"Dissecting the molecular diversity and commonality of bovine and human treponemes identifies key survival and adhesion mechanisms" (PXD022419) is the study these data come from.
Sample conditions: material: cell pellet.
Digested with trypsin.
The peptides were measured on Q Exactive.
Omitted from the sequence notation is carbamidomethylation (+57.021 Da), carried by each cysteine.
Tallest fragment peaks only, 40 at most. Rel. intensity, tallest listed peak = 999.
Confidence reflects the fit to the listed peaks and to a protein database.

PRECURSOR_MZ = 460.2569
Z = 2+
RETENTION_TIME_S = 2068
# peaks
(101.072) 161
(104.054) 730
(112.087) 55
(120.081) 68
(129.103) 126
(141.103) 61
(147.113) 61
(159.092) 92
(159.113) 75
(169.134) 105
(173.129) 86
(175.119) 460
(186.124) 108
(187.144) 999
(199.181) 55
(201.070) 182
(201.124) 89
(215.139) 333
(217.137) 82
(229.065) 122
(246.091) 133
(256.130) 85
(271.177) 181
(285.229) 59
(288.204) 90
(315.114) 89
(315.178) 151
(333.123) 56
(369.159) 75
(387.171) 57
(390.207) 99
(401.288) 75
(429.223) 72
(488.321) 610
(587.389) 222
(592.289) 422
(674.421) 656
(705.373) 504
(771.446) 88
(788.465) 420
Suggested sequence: MNSVSIIR (confidence 0.99)
Modifications: none
Elemental formula: C38H70N12O12S
Precursor mass error: +3.9 ppm
Matched intensity: 50%
Backbone bonds with an ion: 7 of 7
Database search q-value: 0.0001
Stretches of unproven order: none
Fragment annotation:
y1 175.119
y2 288.204
y3 401.288
y4 488.321
y5 587.389
y6 674.421
y7 788.465
b2 246.091
b3 333.123
y2-NH3 271.177
b2-NH3 229.065
b3-H2O 315.114
internal SI-CO 173.129
internal SI 201.124
immonium M 104.054
immonium R-NH3 112.087